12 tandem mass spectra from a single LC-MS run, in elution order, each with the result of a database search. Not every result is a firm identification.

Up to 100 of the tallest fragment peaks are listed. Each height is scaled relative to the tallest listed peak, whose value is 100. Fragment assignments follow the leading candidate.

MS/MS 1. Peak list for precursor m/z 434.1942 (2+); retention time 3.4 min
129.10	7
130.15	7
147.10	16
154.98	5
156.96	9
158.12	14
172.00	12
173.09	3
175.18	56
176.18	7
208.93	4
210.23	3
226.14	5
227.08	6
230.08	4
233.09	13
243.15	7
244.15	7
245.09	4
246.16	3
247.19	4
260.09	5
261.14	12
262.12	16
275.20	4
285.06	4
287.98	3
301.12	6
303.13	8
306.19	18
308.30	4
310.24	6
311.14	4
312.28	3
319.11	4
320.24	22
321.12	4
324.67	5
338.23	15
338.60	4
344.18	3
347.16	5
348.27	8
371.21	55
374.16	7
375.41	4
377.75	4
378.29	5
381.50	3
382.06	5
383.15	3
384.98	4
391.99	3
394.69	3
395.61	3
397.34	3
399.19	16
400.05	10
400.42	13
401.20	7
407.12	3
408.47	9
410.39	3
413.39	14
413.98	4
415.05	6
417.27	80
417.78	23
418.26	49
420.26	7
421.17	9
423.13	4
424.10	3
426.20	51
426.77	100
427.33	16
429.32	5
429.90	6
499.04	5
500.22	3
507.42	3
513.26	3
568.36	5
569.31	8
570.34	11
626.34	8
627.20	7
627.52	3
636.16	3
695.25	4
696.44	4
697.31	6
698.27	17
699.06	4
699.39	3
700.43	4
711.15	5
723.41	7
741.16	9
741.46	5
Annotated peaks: no ion series assigned
Possible identities: unidentified
Observed mass: 866.374 Da

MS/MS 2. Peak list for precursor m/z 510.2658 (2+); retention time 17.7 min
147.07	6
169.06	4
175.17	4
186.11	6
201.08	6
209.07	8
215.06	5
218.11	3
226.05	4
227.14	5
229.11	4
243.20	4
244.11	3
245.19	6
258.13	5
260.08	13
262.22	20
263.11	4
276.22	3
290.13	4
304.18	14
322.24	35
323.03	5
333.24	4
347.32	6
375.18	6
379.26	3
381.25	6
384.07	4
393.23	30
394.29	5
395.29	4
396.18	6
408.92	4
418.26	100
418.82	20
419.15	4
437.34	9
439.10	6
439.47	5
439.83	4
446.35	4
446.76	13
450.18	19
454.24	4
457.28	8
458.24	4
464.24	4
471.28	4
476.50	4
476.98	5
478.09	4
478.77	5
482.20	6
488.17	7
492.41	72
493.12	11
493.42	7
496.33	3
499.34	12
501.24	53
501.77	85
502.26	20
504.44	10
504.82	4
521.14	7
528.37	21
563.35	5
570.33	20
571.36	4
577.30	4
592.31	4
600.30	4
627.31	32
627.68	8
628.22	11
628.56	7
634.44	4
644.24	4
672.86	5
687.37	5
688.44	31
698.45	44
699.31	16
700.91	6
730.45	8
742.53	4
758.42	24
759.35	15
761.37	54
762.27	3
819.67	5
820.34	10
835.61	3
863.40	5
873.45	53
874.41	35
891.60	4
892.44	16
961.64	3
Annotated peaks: 147.07 -> y1; 262.22 -> y2; 375.18 -> y3-H2O; 393.23 -> y3; 394.29 -> y3 13C; 437.34 -> b7++; 499.34 -> b4; 501.24 -> prec-H2O++; 627.31 -> b5; 730.45 -> a6; 758.42 -> b6; 759.35 -> b6 13C; 863.40 -> y7; 873.45 -> b7; 874.41 -> b7 13C
Possible identities:
1. RIDNKMDK 65%
Observed mass: 1018.517 Da

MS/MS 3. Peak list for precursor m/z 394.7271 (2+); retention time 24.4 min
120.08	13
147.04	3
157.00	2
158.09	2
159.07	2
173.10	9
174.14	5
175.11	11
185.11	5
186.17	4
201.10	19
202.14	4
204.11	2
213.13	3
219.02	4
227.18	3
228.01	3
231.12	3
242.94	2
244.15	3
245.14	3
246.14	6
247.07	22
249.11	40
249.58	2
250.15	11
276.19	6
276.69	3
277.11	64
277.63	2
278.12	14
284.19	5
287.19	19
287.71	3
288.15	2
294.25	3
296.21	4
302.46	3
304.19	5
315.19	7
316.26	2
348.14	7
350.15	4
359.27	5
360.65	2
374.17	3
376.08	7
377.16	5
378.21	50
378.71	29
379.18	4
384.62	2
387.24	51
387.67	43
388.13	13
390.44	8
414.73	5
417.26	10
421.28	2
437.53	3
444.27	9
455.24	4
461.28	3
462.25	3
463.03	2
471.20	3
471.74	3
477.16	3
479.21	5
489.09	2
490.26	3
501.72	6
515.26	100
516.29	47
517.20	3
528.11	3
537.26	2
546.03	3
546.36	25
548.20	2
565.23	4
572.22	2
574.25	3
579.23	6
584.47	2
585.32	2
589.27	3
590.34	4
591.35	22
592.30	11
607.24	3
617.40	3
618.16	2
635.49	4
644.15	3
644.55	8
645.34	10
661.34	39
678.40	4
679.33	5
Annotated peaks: no ion series assigned
Possible identities: unidentified
Observed mass: 787.440 Da

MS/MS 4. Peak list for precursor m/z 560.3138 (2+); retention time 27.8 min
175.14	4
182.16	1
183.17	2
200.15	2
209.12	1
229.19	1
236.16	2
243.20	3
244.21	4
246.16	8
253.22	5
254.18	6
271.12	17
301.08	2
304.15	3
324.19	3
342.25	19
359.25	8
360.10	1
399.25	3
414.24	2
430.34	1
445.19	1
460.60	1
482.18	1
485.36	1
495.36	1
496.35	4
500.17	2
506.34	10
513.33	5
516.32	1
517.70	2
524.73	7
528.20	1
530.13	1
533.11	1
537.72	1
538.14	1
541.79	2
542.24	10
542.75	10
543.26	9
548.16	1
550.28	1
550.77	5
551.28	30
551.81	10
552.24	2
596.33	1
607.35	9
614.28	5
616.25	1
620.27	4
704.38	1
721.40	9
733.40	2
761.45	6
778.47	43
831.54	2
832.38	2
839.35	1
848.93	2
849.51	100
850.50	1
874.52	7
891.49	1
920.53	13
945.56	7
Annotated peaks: 175.14 -> y1; 243.20 -> a4; 253.22 -> b4-H2O; 271.12 -> b4; 399.25 -> b5; 496.35 -> y9++; 551.28 -> prec-H2O++; 721.40 -> y6; 831.54 -> y7-H2O; 849.51 -> y7; 850.50 -> y7 13C; 920.53 -> y8; 945.56 -> b10
Possible identities:
1. GAAAKAEAFKR 70%
Observed mass: 1118.613 Da

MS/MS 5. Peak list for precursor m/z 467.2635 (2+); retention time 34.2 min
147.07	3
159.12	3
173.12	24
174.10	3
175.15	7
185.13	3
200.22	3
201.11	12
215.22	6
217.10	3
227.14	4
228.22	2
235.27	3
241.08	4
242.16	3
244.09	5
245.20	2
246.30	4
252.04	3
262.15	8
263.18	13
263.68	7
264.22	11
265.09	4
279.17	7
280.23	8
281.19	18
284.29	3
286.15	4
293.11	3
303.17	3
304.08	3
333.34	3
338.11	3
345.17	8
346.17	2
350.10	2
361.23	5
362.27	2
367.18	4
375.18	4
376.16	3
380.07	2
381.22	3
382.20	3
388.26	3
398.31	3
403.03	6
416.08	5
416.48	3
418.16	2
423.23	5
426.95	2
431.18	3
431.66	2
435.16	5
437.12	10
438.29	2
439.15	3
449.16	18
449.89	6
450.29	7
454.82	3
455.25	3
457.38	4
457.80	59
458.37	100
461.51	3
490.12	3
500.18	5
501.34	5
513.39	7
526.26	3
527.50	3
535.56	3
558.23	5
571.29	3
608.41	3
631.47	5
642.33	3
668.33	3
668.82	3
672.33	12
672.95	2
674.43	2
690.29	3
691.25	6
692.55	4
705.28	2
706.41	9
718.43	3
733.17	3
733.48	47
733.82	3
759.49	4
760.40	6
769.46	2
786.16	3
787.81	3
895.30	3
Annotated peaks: 147.07 -> y1; 173.12 -> a2; 201.11 -> b2; 244.09 -> y2; 345.17 -> y3; 375.18 -> b4; 457.80 -> prec-H2O++; 571.29 -> b6-H2O; 672.33 -> b7-H2O; 690.29 -> b7; 733.48 -> y7; 769.46 -> b8-H2O
Possible identities:
1. SISSTITPK 75%
Observed mass: 932.512 Da

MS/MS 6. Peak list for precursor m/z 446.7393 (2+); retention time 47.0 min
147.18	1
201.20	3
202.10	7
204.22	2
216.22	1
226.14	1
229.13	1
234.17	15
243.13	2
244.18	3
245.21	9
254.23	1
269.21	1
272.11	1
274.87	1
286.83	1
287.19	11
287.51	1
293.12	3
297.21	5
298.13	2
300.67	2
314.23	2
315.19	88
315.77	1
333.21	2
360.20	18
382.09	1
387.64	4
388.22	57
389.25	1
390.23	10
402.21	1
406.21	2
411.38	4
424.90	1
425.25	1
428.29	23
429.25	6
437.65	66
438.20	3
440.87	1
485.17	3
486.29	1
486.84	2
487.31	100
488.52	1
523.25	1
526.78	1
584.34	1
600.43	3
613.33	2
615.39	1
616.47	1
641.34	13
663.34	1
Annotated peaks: 234.17 -> y2; 244.18 -> y5++; 293.12 -> b2; 315.19 -> y3-H2O; 388.22 -> b3-H2O; 389.25 -> b3-H2O 13C; 390.23 -> y4; 437.65 -> prec-H2O++; 485.17 -> b4-H2O; 487.31 -> y5; 600.43 -> y6; 641.34 -> b6-H2O
Possible identities:
1. EYIPGVSK 98%
Modified residues: none
Observed mass: 891.464 Da

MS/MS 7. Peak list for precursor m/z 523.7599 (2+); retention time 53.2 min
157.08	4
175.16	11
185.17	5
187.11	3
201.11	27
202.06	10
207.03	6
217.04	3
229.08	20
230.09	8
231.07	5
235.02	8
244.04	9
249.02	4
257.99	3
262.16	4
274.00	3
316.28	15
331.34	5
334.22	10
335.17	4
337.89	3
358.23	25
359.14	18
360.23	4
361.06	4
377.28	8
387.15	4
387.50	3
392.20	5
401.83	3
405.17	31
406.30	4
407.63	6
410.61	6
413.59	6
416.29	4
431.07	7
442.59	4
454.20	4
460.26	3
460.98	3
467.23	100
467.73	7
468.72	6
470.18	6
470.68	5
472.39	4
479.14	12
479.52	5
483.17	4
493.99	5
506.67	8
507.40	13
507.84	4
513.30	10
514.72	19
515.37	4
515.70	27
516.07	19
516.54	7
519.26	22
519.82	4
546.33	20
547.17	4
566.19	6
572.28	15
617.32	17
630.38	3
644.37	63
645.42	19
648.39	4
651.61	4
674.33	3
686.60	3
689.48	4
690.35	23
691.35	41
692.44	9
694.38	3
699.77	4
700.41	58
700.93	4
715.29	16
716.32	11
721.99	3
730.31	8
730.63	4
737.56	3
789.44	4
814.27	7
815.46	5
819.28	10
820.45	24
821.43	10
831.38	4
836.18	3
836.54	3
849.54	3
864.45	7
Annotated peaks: no ion series assigned
Possible identities: no confident match
Observed mass: 1045.505 Da

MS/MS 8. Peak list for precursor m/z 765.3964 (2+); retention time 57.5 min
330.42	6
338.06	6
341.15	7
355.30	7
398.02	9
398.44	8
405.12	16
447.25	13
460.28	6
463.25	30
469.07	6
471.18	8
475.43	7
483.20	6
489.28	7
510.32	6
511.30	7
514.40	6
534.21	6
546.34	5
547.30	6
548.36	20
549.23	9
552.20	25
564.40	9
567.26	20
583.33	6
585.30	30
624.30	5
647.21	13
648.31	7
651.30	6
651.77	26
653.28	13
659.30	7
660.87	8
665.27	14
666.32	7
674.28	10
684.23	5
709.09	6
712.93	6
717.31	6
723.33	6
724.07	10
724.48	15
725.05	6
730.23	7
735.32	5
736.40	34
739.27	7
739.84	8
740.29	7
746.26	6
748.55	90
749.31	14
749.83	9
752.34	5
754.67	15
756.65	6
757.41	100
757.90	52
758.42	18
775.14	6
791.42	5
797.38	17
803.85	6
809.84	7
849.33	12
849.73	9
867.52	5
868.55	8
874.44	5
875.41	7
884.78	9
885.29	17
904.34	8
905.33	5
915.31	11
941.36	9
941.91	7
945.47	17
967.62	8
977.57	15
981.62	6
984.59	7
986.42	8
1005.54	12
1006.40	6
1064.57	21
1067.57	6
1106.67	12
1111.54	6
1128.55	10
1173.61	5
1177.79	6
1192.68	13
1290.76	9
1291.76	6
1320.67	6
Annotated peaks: no ion series assigned
Possible identities: no reliable match
Observed mass: 1528.778 Da

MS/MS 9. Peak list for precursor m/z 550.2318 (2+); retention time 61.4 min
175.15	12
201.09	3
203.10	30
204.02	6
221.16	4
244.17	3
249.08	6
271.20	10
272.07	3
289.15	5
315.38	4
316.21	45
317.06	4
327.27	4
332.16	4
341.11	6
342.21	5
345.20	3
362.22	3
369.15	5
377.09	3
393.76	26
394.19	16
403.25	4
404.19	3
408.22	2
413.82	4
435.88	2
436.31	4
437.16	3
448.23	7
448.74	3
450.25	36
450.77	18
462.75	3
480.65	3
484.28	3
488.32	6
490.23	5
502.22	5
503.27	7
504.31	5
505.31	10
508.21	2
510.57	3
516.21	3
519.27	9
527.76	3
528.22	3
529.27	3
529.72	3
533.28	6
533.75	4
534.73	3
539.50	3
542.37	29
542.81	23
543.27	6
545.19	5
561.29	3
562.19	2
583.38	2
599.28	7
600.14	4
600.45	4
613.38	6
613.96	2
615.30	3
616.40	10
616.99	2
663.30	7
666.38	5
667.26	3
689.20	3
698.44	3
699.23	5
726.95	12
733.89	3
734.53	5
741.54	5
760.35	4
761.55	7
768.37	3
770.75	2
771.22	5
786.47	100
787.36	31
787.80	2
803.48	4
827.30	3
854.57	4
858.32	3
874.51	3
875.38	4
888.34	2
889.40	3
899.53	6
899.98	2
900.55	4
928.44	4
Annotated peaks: no ion series assigned
Possible identities: unidentified
Observed mass: 1098.449 Da

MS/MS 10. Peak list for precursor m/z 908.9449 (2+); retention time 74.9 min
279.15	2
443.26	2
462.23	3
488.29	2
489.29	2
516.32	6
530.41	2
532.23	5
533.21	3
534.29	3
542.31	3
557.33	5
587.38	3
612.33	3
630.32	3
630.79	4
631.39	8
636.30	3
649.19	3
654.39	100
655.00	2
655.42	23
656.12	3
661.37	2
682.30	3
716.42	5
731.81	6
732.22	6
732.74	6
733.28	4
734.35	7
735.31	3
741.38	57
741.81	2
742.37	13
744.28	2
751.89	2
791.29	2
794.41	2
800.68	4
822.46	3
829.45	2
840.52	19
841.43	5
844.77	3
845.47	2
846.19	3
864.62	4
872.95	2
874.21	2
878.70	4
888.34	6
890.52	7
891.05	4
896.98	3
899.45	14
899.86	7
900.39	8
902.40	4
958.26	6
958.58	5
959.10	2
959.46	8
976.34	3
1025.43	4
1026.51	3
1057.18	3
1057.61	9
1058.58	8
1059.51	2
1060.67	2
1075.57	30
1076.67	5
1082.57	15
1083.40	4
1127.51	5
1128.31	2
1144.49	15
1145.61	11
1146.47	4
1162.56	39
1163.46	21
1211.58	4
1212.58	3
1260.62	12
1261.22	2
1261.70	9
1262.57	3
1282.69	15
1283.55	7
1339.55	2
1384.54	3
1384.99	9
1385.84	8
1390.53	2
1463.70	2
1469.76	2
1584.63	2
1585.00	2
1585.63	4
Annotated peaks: no ion series assigned
Possible identities: unknown
Observed mass: 1815.875 Da

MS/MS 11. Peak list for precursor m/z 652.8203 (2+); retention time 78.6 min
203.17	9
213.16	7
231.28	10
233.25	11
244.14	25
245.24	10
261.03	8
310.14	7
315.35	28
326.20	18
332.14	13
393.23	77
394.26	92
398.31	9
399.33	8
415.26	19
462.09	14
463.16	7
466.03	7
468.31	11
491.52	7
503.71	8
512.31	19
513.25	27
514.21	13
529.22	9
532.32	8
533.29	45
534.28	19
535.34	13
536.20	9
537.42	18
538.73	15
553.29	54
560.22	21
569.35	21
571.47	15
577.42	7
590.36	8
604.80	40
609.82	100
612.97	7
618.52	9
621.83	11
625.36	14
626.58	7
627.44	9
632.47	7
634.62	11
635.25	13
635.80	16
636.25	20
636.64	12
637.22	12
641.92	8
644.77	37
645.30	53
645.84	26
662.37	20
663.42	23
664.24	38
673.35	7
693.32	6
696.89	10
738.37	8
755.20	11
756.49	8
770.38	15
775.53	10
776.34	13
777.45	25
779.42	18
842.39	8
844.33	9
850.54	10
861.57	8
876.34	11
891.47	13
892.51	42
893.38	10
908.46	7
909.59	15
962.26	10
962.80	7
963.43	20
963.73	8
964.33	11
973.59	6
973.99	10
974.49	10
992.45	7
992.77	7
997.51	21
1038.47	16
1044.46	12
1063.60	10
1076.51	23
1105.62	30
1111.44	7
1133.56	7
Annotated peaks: no ion series assigned
Possible identities: no confident match
Observed mass: 1303.626 Da

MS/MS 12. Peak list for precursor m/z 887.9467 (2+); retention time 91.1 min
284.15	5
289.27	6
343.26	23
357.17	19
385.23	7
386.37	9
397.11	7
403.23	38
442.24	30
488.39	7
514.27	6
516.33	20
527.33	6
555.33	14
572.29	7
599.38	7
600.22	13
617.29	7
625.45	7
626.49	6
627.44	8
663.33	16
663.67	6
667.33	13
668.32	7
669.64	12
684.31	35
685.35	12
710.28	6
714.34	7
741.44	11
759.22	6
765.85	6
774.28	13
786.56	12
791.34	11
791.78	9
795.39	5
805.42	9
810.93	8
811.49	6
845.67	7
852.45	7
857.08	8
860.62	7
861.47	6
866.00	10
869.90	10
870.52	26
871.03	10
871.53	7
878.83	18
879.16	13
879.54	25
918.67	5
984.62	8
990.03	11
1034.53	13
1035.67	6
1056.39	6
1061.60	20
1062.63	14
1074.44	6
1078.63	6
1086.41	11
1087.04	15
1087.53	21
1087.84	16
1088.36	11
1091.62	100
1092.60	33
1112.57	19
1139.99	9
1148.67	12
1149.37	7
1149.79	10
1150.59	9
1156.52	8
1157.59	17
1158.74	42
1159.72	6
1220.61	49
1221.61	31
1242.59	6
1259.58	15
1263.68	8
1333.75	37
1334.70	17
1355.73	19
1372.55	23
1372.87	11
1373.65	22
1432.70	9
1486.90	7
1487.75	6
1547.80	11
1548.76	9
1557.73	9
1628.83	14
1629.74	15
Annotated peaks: no ion series assigned
Possible identities: not identified
Observed mass: 1773.879 Da

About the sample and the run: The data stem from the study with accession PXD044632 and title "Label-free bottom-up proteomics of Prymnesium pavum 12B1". The biological source of the sample is Prymnesium parvum. Conditions of this sample: strain: 12B1; material: lyophilized cell pellet; extract: tryptic peptides (urea/SDS lysate). Cleavage enzyme: trypsin. The measurements used Orbitrap Fusion as the mass spectrometer and CID for fragmentation. Expect fragment mass errors of up to 0.5 m/z.